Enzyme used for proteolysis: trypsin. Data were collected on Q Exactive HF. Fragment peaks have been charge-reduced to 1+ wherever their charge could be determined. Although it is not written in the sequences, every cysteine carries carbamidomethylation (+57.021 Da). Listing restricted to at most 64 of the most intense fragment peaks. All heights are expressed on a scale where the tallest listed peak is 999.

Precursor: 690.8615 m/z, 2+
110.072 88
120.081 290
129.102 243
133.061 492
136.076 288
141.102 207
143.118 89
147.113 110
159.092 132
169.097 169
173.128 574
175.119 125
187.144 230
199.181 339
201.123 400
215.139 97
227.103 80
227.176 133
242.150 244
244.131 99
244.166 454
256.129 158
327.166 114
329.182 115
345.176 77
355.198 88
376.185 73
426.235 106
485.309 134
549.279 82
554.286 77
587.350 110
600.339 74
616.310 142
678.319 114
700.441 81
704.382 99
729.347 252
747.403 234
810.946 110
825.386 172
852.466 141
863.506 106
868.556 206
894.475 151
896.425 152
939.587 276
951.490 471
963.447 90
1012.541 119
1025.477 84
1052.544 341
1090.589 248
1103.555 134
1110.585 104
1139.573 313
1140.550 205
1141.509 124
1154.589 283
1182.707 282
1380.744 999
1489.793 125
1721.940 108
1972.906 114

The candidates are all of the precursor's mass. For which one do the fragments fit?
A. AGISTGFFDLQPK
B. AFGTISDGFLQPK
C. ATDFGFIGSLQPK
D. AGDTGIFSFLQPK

A, which is AGISTGFFDLQPK.

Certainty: 0.99
Explained peaks:
  951.490 y8
  244.166 y2
  1052.544 y9
  1139.573 y10
  120.081 F immonium
  242.150 b3
  129.102 y1-H2O
  747.403 y6
  896.425 b9
  894.475 y7
  616.310 b7-H2O
  485.309 y4
  329.182 b4
  147.113 y1
  355.198 y3-NH3
  600.339 y5
  376.185 internal FDL